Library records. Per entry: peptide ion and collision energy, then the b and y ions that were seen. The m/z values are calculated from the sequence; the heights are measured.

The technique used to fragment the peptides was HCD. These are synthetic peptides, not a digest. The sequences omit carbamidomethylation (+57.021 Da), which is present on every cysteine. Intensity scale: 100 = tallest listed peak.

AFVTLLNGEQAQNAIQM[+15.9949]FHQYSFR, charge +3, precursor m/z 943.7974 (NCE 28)
175.1190, 52.59 [y1]
219.1128, 26.22 [b2]
318.1812, 14.61 [b3]
322.1874, 7.55 [y2]
409.2194, 19.48 [y3]
419.2289, 63.18 [b4]
532.3130, 43.65 [b5]
572.2827, 17.08 [y4]
630.2849, 7.49 [y9++]
645.3970, 14.94 [b6]
700.3413, 22.55 [y5]
722.3455, 8.57 [y11++]
759.4399, 5.52 [b7]
779.3670, 11.46 [y12++]
837.4002, 16.96 [y6]
843.3963, 17.80 [y13++]
878.9149, 20.45 [y14++]
942.9442, 22.12 [y15++]
984.4686, 12.88 [y7]
1007.4655, 17.86 [y16++]
1035.9762, 58.06 [y17++]
1092.9976, 100.00 [y18++]
1149.5397, 73.14 [y19++]
1206.0817, 54.54 [y20++]
1256.6055, 23.41 [y21++]
1259.5626, 13.17 [y9]
1372.6467, 12.37 [y10]

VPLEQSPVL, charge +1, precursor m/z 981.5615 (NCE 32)
197.1284, 100.00 [b2]
231.1703, 12.01 [y2]
310.2125, 38.01 [b3]
328.2231, 84.52 [y3]
415.2551, 43.68 [y4]
439.2551, 89.01 [b4]
543.3137, 5.80 [y5]
567.3137, 75.34 [b5]
654.3457, 84.62 [b6]
672.3563, 2.23 [y6]
751.3985, 24.56 [b7]
850.4669, 19.17 [b8]
882.4931, 17.97 [y8]

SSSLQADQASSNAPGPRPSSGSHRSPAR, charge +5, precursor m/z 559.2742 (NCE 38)
172.1080, 3.48 [y3++]
175.0713, 16.10 [b2]
175.1190, 21.86 [y1]
262.1034, 6.11 [b3]
343.2088, 1.93 [y3]
362.2041, 4.69 [y6++]
375.1874, 7.69 [b4]
430.2408, 7.53 [y4]
464.5799, 2.44 [y13+++]
483.5870, 7.48 [y14+++]
503.2460, 9.17 [b5]
515.9379, 57.08 [y15+++]
521.2629, 1.78 [y10++]
539.6170, 16.58 [y16+++]
569.7892, 10.38 [y11++]
574.2831, 5.11 [b6]
577.6313, 28.86 [y17+++]
606.6420, 57.71 [y18+++]
635.6526, 100.00 [y19+++]
659.3317, 51.95 [y20+++]
689.3101, 4.20 [b7]
702.0179, 7.06 [y21+++]
740.3602, 6.35 [y22+++]
764.0392, 6.20 [y23+++]
773.4033, 4.65 [y15++]
817.3687, 38.70 [b8]
817.3849, 38.70 [b25+++]
844.4201, 2.22 [y25+++]
902.4415, 2.00 [y27+++]

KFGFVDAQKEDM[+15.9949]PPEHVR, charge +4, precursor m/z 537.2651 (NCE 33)
175.1190, 41.76 [y1]
206.1268, 11.82 [y3++]
213.1187, 1.67 [y5+++]
274.1874, 17.13 [y2]
276.1707, 12.57 [b2]
319.1745, 15.86 [y5++]
333.1921, 4.20 [b3]
341.1870, 0.83 [b9+++]
347.6816, 3.23 [b6++]
367.7008, 92.16 [y6++]
383.2001, 1.31 [b7++]
411.2463, 41.52 [y3]
418.5363, 9.89 [y10+++]
441.2185, 17.59 [y7++]
447.2294, 1.41 [b8++]
461.2225, 3.33 [y11+++]
480.2605, 19.22 [b4]
484.9015, 20.54 [y12+++]
498.7320, 4.41 [y8++]
523.2438, 8.49 [y13+++]
540.2889, 21.67 [y4]
556.2667, 12.32 [y14+++]
563.2533, 10.61 [y9++]
575.7982, 3.01 [b10++]
579.3289, 11.98 [b5]
605.2894, 5.96 [y15+++]
624.2966, 12.43 [y16+++]
624.9577, 7.45 [b16+++]
627.3008, 48.52 [y10++]
633.3117, 26.32 [b11++]
637.3416, 89.45 [y5]
673.3194, 12.29 [y17+++]
691.3301, 6.83 [y11++]
694.3559, 28.46 [b6]
706.8294, 5.75 [b12++]
726.8486, 20.72 [y12++]
734.3944, 100.00 [y6]
765.3930, 10.42 [b7]
784.3621, 42.58 [y13++]
833.8963, 23.21 [y14++]
881.4298, 11.30 [y7]
893.4516, 5.24 [b8]
907.4305, 4.70 [y15++]
935.9412, 8.35 [y16++]
936.9329, 5.60 [b16++]
996.4567, 5.97 [y8]
1125.4994, 6.86 [y9]
1253.5942, 2.10 [y10]

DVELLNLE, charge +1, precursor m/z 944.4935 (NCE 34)
148.0604, 3.59 [y1]
215.1026, 32.93 [b2]
261.1445, 14.92 [y2]
344.1452, 100.00 [b3]
375.1874, 3.90 [y3]
457.2293, 67.38 [b4]
488.2715, 2.99 [y4]
570.3134, 18.64 [b5]
684.3563, 5.84 [b6]
797.4404, 11.44 [b7]

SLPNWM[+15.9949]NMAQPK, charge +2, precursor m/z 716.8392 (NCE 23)
147.1128, 0.11 [y1]
201.1234, 1.91 [b2]
244.1656, 7.12 [y2]
298.1761, 0.40 [b3]
372.2242, 1.18 [y3]
412.2191, 0.12 [b4]
443.2613, 0.87 [y4]
511.2333, 0.16 [y8++]
568.2548, 0.37 [y9++]
574.3018, 0.34 [y5]
598.2984, 0.47 [b5]
616.7812, 100.00 [y10++]
673.3232, 0.68 [y11++]
688.3447, 1.10 [y6]
745.3338, 0.16 [b6]
835.3801, 1.74 [y7]
990.4172, 0.69 [b8]
1021.4594, 1.88 [y8]
1061.4543, 0.40 [b9]
1135.5023, 1.10 [y9]
1189.5128, 1.72 [b10]
1232.5551, 4.04 [y10]

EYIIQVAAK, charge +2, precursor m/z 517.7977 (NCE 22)
147.1128, 8.86 [y1]
218.1499, 19.24 [y2]
258.6606, 0.31 [y5++]
289.1870, 27.42 [y3]
293.1132, 41.41 [b2]
315.2027, 16.58 [y6++]
371.7447, 40.80 [y7++]
388.2554, 38.33 [y4]
406.1973, 11.53 [b3]
453.2764, 3.76 [y8++]
516.3140, 100.00 [y5]
519.2813, 1.75 [b4]
629.3981, 83.69 [y6]
647.3399, 0.47 [b5]
742.4822, 38.09 [y7]
746.4083, 0.70 [b6]
817.4454, 0.72 [b7]
888.4825, 0.39 [b8]
905.5455, 1.06 [y8]

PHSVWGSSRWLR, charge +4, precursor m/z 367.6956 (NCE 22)
161.5791, 0.24 [b3++]
175.1190, 2.28 [y1]
211.1133, 0.50 [b4++]
235.1190, 13.05 [b2]
268.8207, 0.69 [y6+++]
287.8279, 0.30 [y7+++]
288.2030, 0.64 [y2]
304.1530, 5.93 [b5++]
315.6954, 0.24 [y4++]
322.1510, 4.92 [b3]
332.6637, 1.01 [b6++]
349.8543, 2.94 [y8+++]
359.2114, 3.61 [y5++]
402.7274, 8.92 [y6++]
421.2194, 10.93 [b4]
431.2381, 100.00 [y7++]
457.5741, 0.53 [y11+++]
474.2823, 0.86 [y3]
524.2778, 35.86 [y8++]
607.2987, 0.27 [b5]

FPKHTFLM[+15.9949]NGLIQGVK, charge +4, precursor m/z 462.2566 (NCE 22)
147.1128, 17.20 [y1]
216.1343, 5.78 [y4++]
272.6763, 18.54 [y5++]
303.2027, 17.42 [y3]
340.1775, 3.93 [b8+++]
373.2234, 3.04 [b3]
378.1918, 22.29 [b9+++]
397.1989, 46.14 [b10+++]
431.2613, 47.97 [y4]
436.2449, 6.15 [b7++]
509.7626, 23.62 [b8++]
544.3453, 99.56 [y5]
566.7841, 15.53 [b9++]
595.2948, 100.00 [b10++]
651.8368, 36.30 [b11++]
657.4294, 16.13 [y6]
708.3788, 5.18 [b12++]

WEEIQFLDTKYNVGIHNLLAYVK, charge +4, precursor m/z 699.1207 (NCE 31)
147.1128, 73.34 [y1]
246.1812, 35.01 [y2]
316.1292, 88.18 [b2]
409.2445, 19.87 [y3]
445.1718, 37.43 [b3]
479.2794, 90.04 [y8++]
480.2816, 34.64 [y4]
535.8215, 8.06 [y9++]
544.6471, 9.20 [y14+++]
564.3322, 22.19 [y10++]
578.3297, 66.65 [y15+++]
593.3657, 25.88 [y5]
613.8664, 13.99 [y11++]
616.6720, 20.28 [y16+++]
654.3667, 43.97 [y17+++]
670.8879, 23.71 [y12++]
703.3895, 59.13 [y18+++]
706.4498, 18.10 [y6]
746.0757, 61.33 [y19+++]
752.4196, 76.86 [y13++]
783.7704, 65.53 [y20+++]
816.4670, 11.24 [y14++]
820.4927, 56.93 [y7]
826.7845, 100.00 [y21+++]
866.9908, 52.49 [y15++]
869.7988, 61.52 [y22+++]
924.5043, 71.63 [y16++]
957.5516, 40.45 [y8]
981.0464, 51.71 [y17++]
1054.5806, 72.61 [y18++]
1118.6099, 18.52 [y19++]
1127.6571, 23.69 [y10]
1503.8318, 9.48 [y13]

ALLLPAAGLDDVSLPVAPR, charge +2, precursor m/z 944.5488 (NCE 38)
175.1190, 16.47 [y1]
185.1284, 100.00 [b2]
272.1717, 15.33 [y2]
298.2125, 73.73 [b3]
343.2088, 9.42 [y3]
539.3300, 44.73 [y5]
652.4141, 7.31 [y6]
739.4461, 25.95 [y7]
838.5145, 45.14 [y8]
953.5414, 32.10 [y9]
1068.5684, 22.13 [y10]
1181.6525, 8.77 [y11]
1238.6740, 28.15 [y12]
1309.7111, 20.68 [y13]
1380.7482, 13.84 [y14]
1477.8009, 78.08 [y15]